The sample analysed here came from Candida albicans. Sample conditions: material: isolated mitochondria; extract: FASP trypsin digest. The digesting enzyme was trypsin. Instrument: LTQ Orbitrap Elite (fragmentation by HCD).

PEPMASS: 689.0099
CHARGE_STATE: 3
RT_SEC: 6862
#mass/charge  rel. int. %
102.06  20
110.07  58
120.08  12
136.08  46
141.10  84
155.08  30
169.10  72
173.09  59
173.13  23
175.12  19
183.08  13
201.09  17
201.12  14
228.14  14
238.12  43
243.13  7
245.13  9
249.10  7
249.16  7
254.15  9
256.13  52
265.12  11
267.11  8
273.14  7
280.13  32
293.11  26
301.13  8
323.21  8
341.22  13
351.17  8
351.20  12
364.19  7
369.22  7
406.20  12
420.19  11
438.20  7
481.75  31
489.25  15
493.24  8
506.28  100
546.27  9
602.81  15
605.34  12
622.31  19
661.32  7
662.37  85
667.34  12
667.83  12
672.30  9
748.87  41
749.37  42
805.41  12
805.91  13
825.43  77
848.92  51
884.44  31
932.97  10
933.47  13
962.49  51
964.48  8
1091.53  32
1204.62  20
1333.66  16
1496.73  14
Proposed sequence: EAPASIYELEHYGVPFSR, 0.99
Chemical formula: C95H137N23O29
Monoisotopic mass: 2063.9953 Da
Error: +6.1 ppm
Bonds covered: 14 of 17
Protein: Succinate dehydrogenase [ubiquinone] flavoprotein subunit, mitochondrial (SDH12, Q5A1E8)
Taxon: Candida albicans
Precursor neutral mass: 2064.008 Da
Residues the ladder does not order: E1-A2, P15-S17
Peak assignments: 102.06 (a1), 110.07 (immonium H), 120.08 (immonium F), 136.08 (immonium Y), 141.10 (int. AP-CO), 169.10 (int. AP), 173.09 (a2), 173.13 (int. SI-CO), 175.12 (y1), 183.08 (b2-H2O), 201.09 (b2), 201.12 (int. SI), 238.12 (int. PAS-H2O), 243.13 (int. EL), 245.13 (y2-NH3), 249.10 (int. EH-H2O), 254.15 (int. GVP), 256.13 (int. PAS), 265.12 (int. YE-CO), 267.11 (int. EH), 273.14 (int. HY-CO), 280.13 (b3-H2O), 293.11 (int. YE), 301.13 (int. HY), 351.17 (b4-H2O), 364.19 (int. SIY), 369.22 (int. PASI), 406.20 (int. IYE), 438.20 (b5-H2O), 481.75 (y8++), 489.25 (y4-NH3), 493.24 (int. SIYE), 506.28 (y4), 546.27 (y9++), 602.81 (y10++), 605.34 (y5), 622.31 (y16+++), 661.32 (int. PASIYE), 662.37 (y6), 667.34 (y11++), 667.83 (y11++ 13C), 748.87 (y12++), 749.37 (y12++ 13C), 805.41 (y13++), 805.91 (y13++ 13C), 825.43 (y7), 848.92 (y14++), 884.44 (y15++), 932.97 (y16++), 933.47 (y16++ 13C), 962.49 (y8), 1091.53 (y9), 1204.62 (y10), 1333.66 (y11), 1496.73 (y12)